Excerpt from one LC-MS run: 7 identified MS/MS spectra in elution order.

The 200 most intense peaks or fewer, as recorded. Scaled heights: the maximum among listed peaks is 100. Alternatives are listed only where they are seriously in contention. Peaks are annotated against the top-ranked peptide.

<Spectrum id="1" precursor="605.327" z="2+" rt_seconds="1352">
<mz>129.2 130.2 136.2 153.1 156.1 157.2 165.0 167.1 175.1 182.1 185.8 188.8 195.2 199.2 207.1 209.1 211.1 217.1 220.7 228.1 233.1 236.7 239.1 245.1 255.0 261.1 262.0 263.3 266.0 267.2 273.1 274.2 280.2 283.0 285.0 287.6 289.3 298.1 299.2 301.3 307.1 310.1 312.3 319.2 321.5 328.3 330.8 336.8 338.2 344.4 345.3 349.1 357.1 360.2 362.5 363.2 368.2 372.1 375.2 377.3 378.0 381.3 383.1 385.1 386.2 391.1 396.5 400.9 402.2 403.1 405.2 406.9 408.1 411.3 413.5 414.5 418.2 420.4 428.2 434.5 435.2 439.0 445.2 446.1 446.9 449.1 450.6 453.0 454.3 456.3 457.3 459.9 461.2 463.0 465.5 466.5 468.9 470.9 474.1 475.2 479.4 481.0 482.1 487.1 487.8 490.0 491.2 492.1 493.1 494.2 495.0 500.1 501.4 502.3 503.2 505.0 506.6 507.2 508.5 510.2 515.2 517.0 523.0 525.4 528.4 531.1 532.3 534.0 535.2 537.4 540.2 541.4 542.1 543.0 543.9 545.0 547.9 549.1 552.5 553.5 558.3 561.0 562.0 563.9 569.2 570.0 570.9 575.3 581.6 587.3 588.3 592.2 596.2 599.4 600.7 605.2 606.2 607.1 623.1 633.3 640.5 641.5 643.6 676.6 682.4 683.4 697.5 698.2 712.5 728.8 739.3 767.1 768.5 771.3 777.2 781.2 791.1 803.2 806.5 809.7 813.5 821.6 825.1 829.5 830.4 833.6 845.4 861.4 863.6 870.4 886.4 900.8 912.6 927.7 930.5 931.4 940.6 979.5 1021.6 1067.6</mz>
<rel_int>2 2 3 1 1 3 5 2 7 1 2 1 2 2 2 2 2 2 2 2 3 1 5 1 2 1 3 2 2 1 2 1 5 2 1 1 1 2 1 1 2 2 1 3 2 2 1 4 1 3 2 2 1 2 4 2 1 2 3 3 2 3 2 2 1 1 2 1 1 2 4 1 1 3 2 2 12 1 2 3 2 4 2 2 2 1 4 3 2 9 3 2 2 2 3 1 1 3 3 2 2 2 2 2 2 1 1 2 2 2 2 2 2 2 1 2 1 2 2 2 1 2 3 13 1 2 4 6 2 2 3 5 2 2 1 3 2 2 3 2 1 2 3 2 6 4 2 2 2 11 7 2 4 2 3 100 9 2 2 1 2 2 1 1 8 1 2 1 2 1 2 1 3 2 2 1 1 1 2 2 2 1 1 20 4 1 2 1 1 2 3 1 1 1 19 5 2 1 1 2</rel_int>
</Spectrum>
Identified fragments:
y1+: 175.1
y3+: 319.2
y4+: 456.3
y5+: 569.2
y6+: 682.4
y7+: 829.5
y8+: 930.5
y9+: 1067.6
b3+: 280.2
b4+: 381.3
y2-NH3+: 245.1
y9-H2O++: 525.4
b4-H2O+: 363.2
y4+ M+1: 457.3
y6+ M+1: 683.4
y7+ M+1: 830.4
y8+ M+1: 931.4
Best match: AAHTFLIHGSR - 99%
Formula: C54H84N18O14 | From protein: Long-chain fatty acid transport protein 3 (SLC27A3, Q5K4L6) | Residues: 79-89

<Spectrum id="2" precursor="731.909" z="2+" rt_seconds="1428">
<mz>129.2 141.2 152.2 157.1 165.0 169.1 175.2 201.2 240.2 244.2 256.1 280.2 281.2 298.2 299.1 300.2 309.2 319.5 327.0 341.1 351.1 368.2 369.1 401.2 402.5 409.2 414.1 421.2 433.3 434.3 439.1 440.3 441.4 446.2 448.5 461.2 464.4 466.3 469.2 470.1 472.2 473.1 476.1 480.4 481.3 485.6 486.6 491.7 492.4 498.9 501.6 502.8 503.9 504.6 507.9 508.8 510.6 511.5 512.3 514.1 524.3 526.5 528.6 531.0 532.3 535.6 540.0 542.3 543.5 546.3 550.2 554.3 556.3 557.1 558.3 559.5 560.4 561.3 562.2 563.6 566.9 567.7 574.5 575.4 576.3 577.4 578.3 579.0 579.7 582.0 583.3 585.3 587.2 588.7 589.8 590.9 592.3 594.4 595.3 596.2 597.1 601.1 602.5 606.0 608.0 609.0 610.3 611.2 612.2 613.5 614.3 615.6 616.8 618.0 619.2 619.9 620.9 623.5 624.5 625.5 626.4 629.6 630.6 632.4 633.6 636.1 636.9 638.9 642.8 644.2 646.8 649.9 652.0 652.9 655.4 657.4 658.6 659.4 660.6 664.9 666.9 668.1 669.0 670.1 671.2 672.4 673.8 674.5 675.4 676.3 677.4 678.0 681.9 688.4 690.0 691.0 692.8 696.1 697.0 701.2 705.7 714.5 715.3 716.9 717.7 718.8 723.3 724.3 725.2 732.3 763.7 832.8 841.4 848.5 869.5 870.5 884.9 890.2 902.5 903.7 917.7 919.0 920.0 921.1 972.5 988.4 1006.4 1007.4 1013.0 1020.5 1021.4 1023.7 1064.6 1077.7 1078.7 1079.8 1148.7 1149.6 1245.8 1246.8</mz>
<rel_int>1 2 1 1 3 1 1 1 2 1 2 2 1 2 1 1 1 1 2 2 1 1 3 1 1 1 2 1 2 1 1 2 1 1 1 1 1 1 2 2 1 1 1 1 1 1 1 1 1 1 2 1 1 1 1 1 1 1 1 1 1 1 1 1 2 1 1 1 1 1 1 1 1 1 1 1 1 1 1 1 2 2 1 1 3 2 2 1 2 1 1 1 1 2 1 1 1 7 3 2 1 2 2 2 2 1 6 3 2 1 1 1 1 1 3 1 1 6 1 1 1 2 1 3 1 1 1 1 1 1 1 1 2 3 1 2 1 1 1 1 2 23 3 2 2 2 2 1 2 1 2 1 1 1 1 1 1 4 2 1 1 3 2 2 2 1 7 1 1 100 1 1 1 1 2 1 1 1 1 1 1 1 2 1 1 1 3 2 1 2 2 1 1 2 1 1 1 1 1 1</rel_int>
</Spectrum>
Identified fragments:
y2+: 244.2
y5+: 594.4
b3+: 298.2
b4+: 369.1
b5+: 440.3
b7+: 614.3
b9+: 869.5
b11++: 532.3
y5-H2O+: 576.3
y10-NH3+: 1077.7
b3-H2O+: 280.2
b4-H2O+: 351.1
precursor-H2O++: 723.3
y5+ M+1: 595.3
b9+ M+1: 870.5
y10-NH3+ M+1: 1078.7
Best match: (ac)-ASPAASSVRPPRPK - 99%
Formula: C63H107N21O19 | From protein: PRKR-interacting protein 1 (PRKRIP1, Q9H875) | Residues: 2-15

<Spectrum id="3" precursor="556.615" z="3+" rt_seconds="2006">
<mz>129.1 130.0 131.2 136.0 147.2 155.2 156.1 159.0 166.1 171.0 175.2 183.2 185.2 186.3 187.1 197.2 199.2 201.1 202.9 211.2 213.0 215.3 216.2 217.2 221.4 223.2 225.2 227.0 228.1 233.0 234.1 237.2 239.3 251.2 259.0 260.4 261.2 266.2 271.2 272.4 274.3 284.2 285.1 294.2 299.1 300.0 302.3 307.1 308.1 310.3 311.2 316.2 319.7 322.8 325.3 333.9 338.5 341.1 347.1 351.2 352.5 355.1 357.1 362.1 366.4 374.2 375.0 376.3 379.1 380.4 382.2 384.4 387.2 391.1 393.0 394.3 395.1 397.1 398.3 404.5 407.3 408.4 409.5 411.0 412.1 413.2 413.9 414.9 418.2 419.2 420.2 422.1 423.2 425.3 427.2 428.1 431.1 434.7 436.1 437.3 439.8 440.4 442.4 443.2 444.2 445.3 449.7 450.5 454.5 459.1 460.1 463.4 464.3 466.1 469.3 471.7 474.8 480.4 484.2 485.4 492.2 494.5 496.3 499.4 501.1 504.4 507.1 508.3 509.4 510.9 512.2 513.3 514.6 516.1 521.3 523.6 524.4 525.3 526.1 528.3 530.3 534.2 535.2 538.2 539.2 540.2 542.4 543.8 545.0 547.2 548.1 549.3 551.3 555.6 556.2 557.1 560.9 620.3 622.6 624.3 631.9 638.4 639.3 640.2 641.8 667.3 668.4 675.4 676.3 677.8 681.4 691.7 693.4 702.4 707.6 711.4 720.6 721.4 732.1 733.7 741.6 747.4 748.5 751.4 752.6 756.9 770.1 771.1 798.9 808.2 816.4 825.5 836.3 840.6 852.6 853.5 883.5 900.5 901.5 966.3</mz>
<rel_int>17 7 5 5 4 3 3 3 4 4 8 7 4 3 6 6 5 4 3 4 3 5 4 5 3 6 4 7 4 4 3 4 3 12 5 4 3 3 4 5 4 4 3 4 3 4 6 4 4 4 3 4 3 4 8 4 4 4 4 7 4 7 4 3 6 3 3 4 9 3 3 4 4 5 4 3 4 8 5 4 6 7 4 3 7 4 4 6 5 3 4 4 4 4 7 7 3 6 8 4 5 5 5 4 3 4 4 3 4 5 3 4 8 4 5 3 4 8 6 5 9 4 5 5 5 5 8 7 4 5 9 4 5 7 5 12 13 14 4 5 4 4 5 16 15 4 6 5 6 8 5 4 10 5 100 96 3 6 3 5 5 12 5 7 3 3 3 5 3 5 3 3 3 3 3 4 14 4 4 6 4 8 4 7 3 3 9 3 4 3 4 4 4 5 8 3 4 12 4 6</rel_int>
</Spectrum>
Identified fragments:
y1+: 147.2
y3+: 397.1
y4+: 525.3
y5+: 638.4
y6+: 751.4
y7+: 852.6
b9++: 459.1
a3+ or y3-H2O+: 379.1
y5+ M+1: 639.3
y7+ M+1: 853.5
Best match: C(cam)M(ox)VHSAGGTLIQHLK - 95%
Formula: C70H118N22O21S2 | From protein: Acetoacetyl-CoA synthetase (AACS, Q86V21) | Residues: 299-313

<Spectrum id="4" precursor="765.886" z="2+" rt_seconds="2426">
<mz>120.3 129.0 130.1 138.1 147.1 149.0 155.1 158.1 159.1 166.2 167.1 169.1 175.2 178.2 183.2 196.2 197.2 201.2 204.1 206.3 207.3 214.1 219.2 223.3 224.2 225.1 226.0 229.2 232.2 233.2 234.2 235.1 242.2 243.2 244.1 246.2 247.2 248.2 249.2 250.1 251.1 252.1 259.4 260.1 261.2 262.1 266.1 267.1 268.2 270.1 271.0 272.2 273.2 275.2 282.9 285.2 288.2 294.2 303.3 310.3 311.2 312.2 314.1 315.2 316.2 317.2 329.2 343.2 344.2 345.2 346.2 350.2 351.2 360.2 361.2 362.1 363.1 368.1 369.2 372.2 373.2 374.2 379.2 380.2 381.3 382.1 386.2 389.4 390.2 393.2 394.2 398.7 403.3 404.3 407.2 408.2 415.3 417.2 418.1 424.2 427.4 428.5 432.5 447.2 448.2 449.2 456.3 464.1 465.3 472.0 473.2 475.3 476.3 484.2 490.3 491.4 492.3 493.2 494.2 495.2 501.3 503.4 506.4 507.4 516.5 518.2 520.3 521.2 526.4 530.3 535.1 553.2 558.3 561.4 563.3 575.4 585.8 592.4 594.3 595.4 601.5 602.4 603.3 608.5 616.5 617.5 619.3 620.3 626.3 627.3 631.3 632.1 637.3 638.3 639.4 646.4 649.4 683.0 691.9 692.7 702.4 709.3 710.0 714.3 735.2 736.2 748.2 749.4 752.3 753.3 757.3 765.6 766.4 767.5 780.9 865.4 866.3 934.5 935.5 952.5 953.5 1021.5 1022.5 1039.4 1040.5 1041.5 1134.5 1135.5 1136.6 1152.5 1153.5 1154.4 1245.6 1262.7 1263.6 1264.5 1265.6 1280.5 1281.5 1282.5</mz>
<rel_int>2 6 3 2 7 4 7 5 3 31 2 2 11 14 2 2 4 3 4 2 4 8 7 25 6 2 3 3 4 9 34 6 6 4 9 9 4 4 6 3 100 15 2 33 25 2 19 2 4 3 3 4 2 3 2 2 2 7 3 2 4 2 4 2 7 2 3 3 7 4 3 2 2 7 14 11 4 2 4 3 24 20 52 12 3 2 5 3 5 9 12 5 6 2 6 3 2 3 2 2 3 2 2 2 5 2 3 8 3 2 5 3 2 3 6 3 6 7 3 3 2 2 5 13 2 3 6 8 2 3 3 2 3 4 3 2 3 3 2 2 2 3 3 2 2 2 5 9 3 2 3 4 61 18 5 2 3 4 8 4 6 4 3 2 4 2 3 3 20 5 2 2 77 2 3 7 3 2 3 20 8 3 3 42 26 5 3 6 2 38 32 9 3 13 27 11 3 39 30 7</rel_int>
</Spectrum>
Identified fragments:
y1+: 175.2
y3+: 346.2
y4+: 403.3
y5+: 490.3
y6+: 637.3
y7+: 752.3
y8+: 865.4
y9+: 952.5
y10+: 1039.4
y11+: 1152.5
y12+: 1280.5
b2+: 251.1
b3+: 379.2
b4+: 492.3
y1-NH3+: 158.1
y3-NH3+: 329.2
y4-NH3+: 386.2
y5-NH3+: 473.2
y6-H2O+: 619.3
y6-NH3+: 620.3
y10-H2O+: 1021.5
y11-H2O+: 1134.5
y11-NH3+: 1135.5
y12-NH3+: 1263.6
b2-H2O+: 233.2
b3-H2O+: 361.2
b4-NH3+: 475.3
a2+: 223.3
b3+ M+1: 380.2
y4+ M+1: 404.3
y7+ M+1: 753.3
y8+ M+1: 866.3
y9+ M+1: 953.5
y10+ M+1: 1040.5
y11-NH3+ M+1: 1136.6
y11+ M+1: 1153.5
y12-NH3+ M+1: 1264.5
y12+ M+1: 1281.5
Best match: LHQLSSIDFSGGNR - 99%
Formula: C65H103N21O22 | From protein: Low-density lipoprotein receptor-related protein 8 (LRP8, Q14114) | Residues: 605-618

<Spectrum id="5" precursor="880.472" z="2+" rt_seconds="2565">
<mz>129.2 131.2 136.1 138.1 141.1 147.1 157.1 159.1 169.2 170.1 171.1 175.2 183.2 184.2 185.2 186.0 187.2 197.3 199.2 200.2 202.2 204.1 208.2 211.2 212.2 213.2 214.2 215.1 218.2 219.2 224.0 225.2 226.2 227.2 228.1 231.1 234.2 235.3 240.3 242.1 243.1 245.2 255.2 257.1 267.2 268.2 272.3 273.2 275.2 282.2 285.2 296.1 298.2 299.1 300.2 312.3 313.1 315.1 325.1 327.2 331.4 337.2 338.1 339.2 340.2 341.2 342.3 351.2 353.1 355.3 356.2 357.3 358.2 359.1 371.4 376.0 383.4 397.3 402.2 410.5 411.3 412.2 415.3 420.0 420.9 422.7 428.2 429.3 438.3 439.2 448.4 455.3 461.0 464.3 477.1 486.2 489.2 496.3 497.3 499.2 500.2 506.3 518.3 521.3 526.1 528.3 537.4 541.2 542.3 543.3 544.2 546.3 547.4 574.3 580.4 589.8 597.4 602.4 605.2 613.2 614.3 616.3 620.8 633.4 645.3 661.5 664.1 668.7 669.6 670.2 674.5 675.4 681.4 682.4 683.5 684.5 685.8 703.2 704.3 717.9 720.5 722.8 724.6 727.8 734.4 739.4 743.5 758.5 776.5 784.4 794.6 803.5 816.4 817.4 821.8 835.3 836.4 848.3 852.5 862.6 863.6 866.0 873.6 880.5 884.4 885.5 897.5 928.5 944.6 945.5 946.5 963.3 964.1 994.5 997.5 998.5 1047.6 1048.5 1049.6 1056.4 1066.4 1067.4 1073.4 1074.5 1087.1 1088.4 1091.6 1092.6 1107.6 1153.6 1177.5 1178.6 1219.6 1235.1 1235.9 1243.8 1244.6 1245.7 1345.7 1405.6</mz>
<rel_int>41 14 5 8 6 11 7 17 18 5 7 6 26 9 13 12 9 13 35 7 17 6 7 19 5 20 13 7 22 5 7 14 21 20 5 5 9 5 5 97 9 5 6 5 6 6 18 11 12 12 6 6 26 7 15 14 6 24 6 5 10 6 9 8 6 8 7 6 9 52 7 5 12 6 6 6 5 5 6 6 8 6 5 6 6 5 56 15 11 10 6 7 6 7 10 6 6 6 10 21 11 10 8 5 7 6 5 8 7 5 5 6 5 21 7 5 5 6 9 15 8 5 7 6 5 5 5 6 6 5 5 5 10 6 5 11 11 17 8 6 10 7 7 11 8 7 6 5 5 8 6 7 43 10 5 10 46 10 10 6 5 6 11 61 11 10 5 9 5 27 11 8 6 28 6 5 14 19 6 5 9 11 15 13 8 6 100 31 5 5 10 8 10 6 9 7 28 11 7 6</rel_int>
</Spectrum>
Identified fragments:
y1+: 147.1
y2+: 275.2
y4+: 518.3
y5+: 633.4
y6+: 734.4
y7+: 897.5
y8+: 994.5
y9+: 1091.6
y10+: 1219.6
b2+: 242.1
b3+: 355.3
b4+: 541.2
y1-H2O+: 129.2
b2-NH3+: 225.2
b3-H2O+: 337.2
b3-NH3+: 338.1
a3+: 327.2
imm. Y: 136.1
imm. W: 159.1
b3+ M+1: 356.2
y9+ M+1: 1092.6
Best match: IQLWKPPYTDENKK - 99%
Formula: C82H126N20O23 | From protein: NEDD8 ultimate buster 1 (NUB1, Q9Y5A7) | Residues: 20-33

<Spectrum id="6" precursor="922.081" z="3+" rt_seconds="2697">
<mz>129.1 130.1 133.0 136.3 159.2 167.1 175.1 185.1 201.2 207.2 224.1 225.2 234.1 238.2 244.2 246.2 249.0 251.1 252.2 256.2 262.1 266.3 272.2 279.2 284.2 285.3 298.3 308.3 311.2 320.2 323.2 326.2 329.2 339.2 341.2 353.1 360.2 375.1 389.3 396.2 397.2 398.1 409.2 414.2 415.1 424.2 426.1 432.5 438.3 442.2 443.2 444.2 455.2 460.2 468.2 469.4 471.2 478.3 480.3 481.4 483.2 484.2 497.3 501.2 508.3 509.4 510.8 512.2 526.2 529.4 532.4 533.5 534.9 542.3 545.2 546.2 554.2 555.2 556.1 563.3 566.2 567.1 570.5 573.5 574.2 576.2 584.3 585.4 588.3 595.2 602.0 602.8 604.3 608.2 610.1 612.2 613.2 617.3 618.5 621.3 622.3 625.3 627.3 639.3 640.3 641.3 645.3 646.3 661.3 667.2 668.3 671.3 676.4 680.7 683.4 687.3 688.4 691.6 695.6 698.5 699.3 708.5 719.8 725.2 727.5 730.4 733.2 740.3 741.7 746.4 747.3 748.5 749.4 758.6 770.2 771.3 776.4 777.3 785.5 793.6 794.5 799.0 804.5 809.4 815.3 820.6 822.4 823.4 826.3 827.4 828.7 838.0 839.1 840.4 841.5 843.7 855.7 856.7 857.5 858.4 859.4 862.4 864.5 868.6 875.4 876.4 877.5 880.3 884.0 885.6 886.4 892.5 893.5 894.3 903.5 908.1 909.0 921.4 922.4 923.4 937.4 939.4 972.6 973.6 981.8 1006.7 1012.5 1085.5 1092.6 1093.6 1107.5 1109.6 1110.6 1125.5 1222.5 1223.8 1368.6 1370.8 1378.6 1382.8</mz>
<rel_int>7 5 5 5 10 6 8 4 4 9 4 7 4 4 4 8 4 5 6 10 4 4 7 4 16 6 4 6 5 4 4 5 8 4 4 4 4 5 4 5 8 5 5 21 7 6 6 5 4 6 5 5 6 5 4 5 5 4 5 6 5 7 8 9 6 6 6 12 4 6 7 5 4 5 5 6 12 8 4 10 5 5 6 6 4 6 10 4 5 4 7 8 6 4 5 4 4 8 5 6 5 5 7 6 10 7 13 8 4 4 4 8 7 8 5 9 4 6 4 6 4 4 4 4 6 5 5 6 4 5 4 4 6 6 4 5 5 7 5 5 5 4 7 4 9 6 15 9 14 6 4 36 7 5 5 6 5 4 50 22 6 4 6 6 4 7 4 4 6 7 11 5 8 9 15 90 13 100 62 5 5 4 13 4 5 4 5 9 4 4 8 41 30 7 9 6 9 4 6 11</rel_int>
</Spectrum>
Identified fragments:
y2+: 246.2
y3+: 360.2
y4+: 497.3
y5+: 584.3
y6+: 671.3
y7+: 857.5
y9+: 1085.5
y11+: 1368.6
b2+: 262.1
b3+: 375.1
b4+: 512.2
b5+: 640.3
b6+: 777.3
b7+: 937.4
b9++: 563.3
b10+: 1222.5
y1-H2O+: 129.1
b9-H2O+: 1107.5
a1+: 133.0
a2+: 234.1
imm. W: 159.2
y5+ M+1: 585.4
y7+ M+1: 858.4
Best match: C(cam)TLHQHC(cam)TSPSSPWLDWSSHNVK - 99%
Formula: C119H174N36O37S2 | From protein: Plexin-A2 (PLXNA2, O75051) | Residues: 832-854

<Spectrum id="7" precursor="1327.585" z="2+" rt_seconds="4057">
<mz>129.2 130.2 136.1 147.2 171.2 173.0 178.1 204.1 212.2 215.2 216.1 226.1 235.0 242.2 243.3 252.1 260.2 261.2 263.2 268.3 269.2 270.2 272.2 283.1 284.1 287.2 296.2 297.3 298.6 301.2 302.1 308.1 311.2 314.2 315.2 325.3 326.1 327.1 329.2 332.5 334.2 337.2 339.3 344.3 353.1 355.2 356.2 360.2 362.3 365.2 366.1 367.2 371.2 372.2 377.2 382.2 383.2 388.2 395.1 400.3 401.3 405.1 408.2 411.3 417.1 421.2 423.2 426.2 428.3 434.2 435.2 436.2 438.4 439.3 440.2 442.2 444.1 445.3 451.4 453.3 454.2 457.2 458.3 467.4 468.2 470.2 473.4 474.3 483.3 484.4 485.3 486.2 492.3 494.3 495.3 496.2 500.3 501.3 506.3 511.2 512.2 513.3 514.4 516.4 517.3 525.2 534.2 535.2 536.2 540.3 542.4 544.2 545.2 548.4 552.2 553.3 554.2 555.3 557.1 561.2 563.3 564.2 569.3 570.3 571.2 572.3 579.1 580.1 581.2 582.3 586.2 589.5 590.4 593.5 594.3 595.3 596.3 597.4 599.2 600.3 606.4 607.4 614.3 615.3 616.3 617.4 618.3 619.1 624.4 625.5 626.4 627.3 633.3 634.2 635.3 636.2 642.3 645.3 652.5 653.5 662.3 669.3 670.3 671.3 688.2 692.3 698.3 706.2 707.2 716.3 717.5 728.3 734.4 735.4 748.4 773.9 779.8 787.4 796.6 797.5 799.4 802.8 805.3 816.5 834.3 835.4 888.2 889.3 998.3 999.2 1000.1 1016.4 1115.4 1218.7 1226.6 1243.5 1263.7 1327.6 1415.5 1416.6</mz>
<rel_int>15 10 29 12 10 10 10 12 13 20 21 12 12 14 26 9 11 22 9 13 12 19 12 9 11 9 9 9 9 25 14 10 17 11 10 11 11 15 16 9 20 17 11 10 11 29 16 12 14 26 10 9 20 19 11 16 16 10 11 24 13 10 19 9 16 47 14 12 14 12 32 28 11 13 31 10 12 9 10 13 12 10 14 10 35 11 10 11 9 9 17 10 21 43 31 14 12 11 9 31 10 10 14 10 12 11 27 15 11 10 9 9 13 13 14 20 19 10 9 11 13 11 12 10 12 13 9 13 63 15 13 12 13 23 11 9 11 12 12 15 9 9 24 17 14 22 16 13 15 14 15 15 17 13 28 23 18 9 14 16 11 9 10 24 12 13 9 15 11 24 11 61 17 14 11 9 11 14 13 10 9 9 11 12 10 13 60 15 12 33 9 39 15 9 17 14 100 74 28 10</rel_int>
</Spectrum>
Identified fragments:
y1+: 147.2
y2+: 204.1
y3+: 261.2
y4+: 421.2
y5+: 581.2
y6+: 728.3
y7+: 888.2
y8+: 1016.4
y9+: 1115.4
y10+: 1243.5
y12+: 1415.5
b3+: 314.2
y1-H2O+: 129.2
b3-H2O+: 296.2
b6-H2O+: 511.2
b7-H2O+: 624.4
b8-H2O+: 787.4
a2+: 215.2
imm. Y: 136.1
b6-H2O+ M+1: 512.2
y5+ M+1: 582.3
y7+ M+1: 889.3
y12+ M+1: 1416.6
Best match: ELASAGLYYTGIGDQVQC(cam)FC(cam)C(cam)GGK - 99%
Formula: C113H172N30O38S3 | From protein: E3 ubiquitin-protein ligase XIAP (XIAP, P98170) | Residues: 183-206

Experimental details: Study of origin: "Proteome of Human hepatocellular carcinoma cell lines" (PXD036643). Sampled organism(s): Homo sapiens. Proteomic profiling of nine commonly used hepatocellular carcinoma cell lines, with each cell line's digest fractionated by high-pH reversed-phase chromatography into six fractions and analysed by data-dependent LC-MS/MS. The aim is a proteome overview of the cell lines and a spectral library for DIA quantification. The runs here are the six fractions of one replicate of the HCCLM3 cell line. Sample details: run type: fraction series; strain: HCCLM3; material: cultured cells; health: hepatocellular carcinoma; medium: DMEM with 10% fetal bovine serum; extract: whole-cell lysate tryptic peptides, high-pH reversed-phase fractionated; fraction: 6. The peptides come from proteins digested with trypsin. The peptide ions were fragmented by HCD; the mass spectrometer was Q Exactive HF. Fragment m/z values are accurate only to about 0.5.